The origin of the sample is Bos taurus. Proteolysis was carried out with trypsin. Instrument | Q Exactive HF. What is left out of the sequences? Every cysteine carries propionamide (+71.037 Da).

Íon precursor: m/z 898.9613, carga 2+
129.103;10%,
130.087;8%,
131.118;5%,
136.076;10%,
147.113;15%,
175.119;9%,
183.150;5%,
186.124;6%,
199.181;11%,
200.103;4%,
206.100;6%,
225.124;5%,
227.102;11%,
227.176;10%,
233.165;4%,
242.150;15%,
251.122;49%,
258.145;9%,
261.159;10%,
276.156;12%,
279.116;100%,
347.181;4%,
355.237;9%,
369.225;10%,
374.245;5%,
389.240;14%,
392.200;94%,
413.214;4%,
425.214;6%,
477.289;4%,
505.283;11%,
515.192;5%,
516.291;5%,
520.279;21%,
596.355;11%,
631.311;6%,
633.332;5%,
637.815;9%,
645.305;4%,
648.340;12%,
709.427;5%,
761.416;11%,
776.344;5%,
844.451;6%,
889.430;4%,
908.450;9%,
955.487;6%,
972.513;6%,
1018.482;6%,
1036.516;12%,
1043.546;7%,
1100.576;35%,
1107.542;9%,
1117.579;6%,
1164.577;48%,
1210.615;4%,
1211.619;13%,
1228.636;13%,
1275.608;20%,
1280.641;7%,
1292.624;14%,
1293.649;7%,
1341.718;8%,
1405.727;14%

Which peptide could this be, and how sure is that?
MFLLQGAQM[+15.9949]LQMLEK [99%]

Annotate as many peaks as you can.
b2 = 279.116, b3 = 392.200, a2 = 251.122, y10 = 1164.577, y10-CH4SO = 1100.576, y4 = 520.279, y11-NH3 = 1275.608, y1 = 147.113, int(LQ) = 242.150, y11 = 1292.624, y3 = 389.240, y12 = 1405.727, y11-CH4SO = 1228.636, y2 = 276.156, y5 = 648.340, y8 = 1036.516, b4 = 505.283, int(LL-CO) = 199.181, y1-H2O = 129.103, int(LL) = 227.176, int(FL) = 261.159, y7 = 908.450, y11-H2O 2+ = 637.815, int(LLQ) = 355.237, y2-H2O = 258.145, y9 = 1107.542, y12-CH4SO = 1341.718, y1-NH3 = 130.087, y8-CH4SO = 972.513, b9-H2O = 1018.482, y5-NH3 = 631.311, int(FLL) = 374.245, b5 = 633.332, a4 = 477.289, int(FL-CO) = 233.165, int(AQ) = 200.103

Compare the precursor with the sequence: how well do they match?
That is an error of +2.5 ppm, since the calculated m/z is 898.9590.

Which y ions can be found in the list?
y1, y2, y3, y4, y5, y7, y8, y9, y10, y11 and y12.

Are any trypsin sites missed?
Zero.

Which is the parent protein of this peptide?
Glycine N-acyltransferase (GLYAT, Q2KIR7), residues 1 to 15 (other genes whose proteins hold it: 1).